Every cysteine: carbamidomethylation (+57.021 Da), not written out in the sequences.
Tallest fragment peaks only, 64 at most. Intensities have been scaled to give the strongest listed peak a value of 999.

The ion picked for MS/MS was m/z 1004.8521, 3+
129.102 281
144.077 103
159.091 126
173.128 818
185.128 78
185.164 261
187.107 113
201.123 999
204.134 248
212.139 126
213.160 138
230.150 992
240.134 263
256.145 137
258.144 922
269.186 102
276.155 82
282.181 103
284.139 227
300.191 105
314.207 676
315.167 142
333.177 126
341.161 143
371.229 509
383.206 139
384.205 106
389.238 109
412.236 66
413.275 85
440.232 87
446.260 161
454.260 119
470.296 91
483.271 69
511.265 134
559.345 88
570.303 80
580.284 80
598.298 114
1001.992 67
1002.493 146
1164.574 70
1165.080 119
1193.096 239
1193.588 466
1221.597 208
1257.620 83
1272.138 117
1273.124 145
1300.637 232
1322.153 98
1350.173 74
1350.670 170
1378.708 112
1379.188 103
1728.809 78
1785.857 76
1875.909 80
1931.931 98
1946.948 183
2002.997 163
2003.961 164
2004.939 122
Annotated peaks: no assignments
Leading candidate: unassigned

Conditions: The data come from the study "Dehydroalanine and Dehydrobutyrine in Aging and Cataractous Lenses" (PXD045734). The sample originates from Homo sapiens. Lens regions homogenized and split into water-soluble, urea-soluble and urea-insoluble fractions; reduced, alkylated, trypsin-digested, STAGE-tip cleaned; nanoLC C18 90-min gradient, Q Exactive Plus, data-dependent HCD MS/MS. The sample: material: lens fiber cells; extract: urea-insoluble fraction; lens region: outer nucleus. The digestion used trypsin. Which fragmentation method? HCD.